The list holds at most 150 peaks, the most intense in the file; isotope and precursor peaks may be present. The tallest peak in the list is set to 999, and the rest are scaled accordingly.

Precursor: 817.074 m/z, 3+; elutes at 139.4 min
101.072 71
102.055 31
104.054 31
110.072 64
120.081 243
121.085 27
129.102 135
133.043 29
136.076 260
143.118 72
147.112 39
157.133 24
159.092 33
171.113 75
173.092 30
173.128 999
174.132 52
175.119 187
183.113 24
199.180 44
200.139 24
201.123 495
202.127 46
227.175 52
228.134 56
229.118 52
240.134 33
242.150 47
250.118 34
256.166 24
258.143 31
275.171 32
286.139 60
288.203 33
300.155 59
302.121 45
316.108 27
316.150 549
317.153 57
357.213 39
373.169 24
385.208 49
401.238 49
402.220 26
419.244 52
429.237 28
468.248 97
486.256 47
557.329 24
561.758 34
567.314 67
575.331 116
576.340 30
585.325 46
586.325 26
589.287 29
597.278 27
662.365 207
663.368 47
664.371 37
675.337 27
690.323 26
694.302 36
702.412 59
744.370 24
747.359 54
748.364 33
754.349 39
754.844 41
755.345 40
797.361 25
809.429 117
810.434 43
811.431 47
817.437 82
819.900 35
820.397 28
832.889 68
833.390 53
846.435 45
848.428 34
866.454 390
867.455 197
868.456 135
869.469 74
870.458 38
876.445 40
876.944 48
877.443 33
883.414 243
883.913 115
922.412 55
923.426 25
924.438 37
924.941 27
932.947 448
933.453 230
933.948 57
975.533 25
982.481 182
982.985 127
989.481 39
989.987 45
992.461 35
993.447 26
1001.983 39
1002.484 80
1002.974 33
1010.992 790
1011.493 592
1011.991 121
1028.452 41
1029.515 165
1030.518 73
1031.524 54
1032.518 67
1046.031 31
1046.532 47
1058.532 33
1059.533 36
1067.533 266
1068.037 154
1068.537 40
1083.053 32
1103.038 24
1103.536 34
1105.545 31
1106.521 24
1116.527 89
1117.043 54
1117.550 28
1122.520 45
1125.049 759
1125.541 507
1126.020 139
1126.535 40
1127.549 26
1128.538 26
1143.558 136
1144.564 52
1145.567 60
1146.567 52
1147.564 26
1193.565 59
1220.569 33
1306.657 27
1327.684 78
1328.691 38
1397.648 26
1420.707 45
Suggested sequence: TVDIGVVTAEDALNYGFSGVMLR, carrying a sodium ion in place of a proton (+21.982 Da) at an undetermined site
Certainty: fairly high, 90%
Protein match: NADH dehydrogenase [ubiquinone] iron-sulfur protein 2, mitochondrial (Ndufs2, Q91WD5); Protein's organism: Mus musculus
Assignments: 102.055 imm(E), 104.054 imm(M), 120.081 imm(F), 121.085 imm(F)+i, 136.076 imm(Y), 143.118 internal IG-CO, 171.113 internal IG, 173.092 internal TA, 173.128 a2, 174.132 a2+i, 175.119 y1, 183.113 b2-H2O, 200.139 internal LN-CO, 201.123 b2, 202.127 b2+i, 228.134 internal LN, 229.118 internal DI, 256.166 internal GVV, 286.139 internal DIG, 288.203 y2, 316.150 b3, 317.153 b3+i, 357.213 internal GVVT, 385.208 internal VDIG, 401.238 a4, 402.220 y3-NH3, 419.244 y3, 429.237 b4, 468.248 b5-H2O, 486.256 b5, 557.329 a6, 567.314 b6-H2O, 575.331 y5, 576.340 y5+i, 585.325 b6, 586.325 b6+i, 662.365 y6, 663.368 y6+i, 664.371 y6+2i, 809.429 y7, 810.434 y7+i, 832.889 y15²⁺, 833.390 y15²⁺+i, 866.454 y8, 867.455 y8+i, 868.456 y8+2i, 883.414 y16²⁺, 883.913 y16²⁺+i, 924.438 y17-NH3²⁺, 924.941 y17-NH3²⁺+i, 932.947 y17²⁺, 933.453 y17²⁺+i, 933.948 y17²⁺+2i, 982.481 y18²⁺, 982.985 y18²⁺+i, 1001.983 y19-H2O²⁺, 1002.484 y19-NH3²⁺, 1010.992 y19²⁺, 1011.493 y19²⁺+i, 1011.991 y19²⁺+2i, 1029.515 y9, 1030.518 y9+i, 1031.524 y9+2i, 1058.532 y20-H2O²⁺, 1067.533 y20²⁺, 1068.037 y20²⁺+i, 1068.537 y20²⁺+2i, 1116.527 y21-NH3²⁺, 1122.520 b11, 1125.049 y21²⁺, 1143.558 y10, 1144.564 y10+i, 1145.567 y10+2i, 1146.567 y10+3i, 1193.565 b12, 1306.657 b13, 1327.684 y12, 1328.691 y12+i

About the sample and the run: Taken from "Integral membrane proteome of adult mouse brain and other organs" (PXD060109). The sample comes from Mus musculus. Conditions of this sample: genotype: wild type; material: heart; extract: integral membrane fraction (carbonate-extracted); time: adult. The peptides come from proteins digested with trypsin.